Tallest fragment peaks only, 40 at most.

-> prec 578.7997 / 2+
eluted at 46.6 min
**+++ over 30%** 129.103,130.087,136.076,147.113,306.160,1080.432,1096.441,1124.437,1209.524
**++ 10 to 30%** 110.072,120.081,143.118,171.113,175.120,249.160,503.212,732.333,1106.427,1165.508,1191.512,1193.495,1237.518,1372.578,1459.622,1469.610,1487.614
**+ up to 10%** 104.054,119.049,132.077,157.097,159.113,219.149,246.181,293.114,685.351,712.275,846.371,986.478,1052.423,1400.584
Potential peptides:
1. VASDVYEFVK: 90%
Mass error: +3.2 ppm
Share of listed intensity explained: 39%
Backbone bonds with an ion: 4 of 9
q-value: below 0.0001
Protein match: Knr4/Smi1-like domain-containing protein (HMPREF9195_01748, A0AA87NQB5)
Peaks accounted for:
* 136.076 = immonium Y
* 130.087 = y1-NH3
* 129.103 = y1-H2O
* 147.113 = y1
* 120.081 = immonium F
* 143.118 = a2
* 171.113 = b2
* 986.478 = y8
* 246.181 = y2
* 685.351 = y5

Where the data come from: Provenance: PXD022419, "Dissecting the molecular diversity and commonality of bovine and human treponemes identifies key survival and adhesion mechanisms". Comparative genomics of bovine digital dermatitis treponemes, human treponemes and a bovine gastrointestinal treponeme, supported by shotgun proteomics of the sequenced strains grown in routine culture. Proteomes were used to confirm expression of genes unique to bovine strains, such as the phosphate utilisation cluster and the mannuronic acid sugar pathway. Conditions of this sample: material: cell pellet. The proteins underwent trypsin digestion. Instrument: Q Exactive.